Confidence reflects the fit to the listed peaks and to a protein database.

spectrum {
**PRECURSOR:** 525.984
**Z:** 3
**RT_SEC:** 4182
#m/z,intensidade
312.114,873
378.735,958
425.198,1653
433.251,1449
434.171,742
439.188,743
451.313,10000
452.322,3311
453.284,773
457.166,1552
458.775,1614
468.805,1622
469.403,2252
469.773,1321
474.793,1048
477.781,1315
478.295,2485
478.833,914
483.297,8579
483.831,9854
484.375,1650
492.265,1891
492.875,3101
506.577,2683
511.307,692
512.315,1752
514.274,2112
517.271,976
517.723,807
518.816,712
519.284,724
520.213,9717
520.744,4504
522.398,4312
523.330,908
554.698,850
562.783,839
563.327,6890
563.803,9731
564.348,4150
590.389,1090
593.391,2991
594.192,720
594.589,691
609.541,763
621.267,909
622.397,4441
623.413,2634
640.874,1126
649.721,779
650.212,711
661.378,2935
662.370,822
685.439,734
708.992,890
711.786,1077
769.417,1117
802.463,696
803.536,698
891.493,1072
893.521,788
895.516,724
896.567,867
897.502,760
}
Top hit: [+304.2071]-FAVPTYAAK[+304.2071]
ID confidence: secure, 99%
Modifications: a TMTpro tag on the N-terminus and a TMTpro tag on K9
Calculated mass: 1574.9318 Da
Share of listed intensity explained: 18%
Backbone bonds with an ion: 5 of 8
Protein: Disintegrin and metalloproteinase domain-containing protein 9 (ADAM9, Q13443)
Fragment assignments: y4 2+ at 378.735; y1 at 451.313; y1 M+1 at 452.322; y6 2+ at 477.781; y7-NH3 2+ at 518.816; b2 at 523.330; y3 at 593.391; b3 at 622.397; b5-H2O at 802.463

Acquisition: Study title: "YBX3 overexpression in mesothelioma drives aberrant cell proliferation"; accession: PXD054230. Species: Homo sapiens. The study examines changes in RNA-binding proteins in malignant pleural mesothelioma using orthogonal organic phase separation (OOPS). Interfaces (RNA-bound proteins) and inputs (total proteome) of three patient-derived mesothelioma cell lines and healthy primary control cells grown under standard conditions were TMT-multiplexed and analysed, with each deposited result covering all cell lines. Experimental condition: material: cultured cells; mixed conditions: mesothelioma patient-derived cell lines 7T, 8T, 13T and healthy primary control cells. Digested with trypsin. Run on Orbitrap Fusion Lumos, fragmented with CID.